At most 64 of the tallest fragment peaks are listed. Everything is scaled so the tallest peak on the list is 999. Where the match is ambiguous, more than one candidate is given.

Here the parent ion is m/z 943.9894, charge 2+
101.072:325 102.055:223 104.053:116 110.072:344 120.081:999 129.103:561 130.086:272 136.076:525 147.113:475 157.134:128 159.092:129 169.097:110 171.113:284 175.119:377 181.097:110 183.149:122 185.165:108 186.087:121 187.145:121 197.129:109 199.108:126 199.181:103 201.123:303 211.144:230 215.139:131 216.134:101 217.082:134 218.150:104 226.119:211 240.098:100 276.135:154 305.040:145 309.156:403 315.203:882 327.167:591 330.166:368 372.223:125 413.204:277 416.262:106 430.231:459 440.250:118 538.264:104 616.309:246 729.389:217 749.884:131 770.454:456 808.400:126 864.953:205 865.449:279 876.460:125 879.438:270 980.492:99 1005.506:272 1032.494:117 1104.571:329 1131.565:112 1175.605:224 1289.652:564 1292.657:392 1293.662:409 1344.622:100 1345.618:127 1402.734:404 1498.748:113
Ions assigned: 147.113 = y1, 218.150 = y2, 315.203 = y3, 430.231 = y4, 616.309 = y5, 729.389 = y6, 876.460 = y7, 1005.506 = y8, 1104.571 = y9, 1175.605 = y10, 1289.652 = y11, 1402.734 = y12, 864.953 = y15++, 129.103 = y1-H2O, 130.086 = y1-NH3, 201.123 = y2-NH3, 413.204 = y4-NH3, 865.449 = b9-NH3, 169.097 = int(PA), 171.113 = int(AV), 181.097 = int(PT-H2O), 186.087 = int(NA), 199.108 = int(PT), 309.156 = int(PTQ-H2O), 327.167 = int(PTQ), 440.250 = int(PTQL), 101.072 = imm(Q), 102.055 = imm(E), 120.081 = imm(F), 159.092 = imm(W)
Proposed peptides:
1. ASPTQLNAVEFLWDPAK | 99%
Formula: C87H131N21O26; Theoretical neutral mass: 1885.9574 Da; Precursor mass error: +3.6 ppm; Matched intensity: 60%; Protein's organism: Homo sapiens; Order taken from the database: A1-S2, P3-Q5

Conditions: The sample originates from Homo sapiens. Experimental condition: material: kidney tissue; method: LC-MS/MS, Q Exactive HF. Enzyme: trypsin. Frag. method: HCD.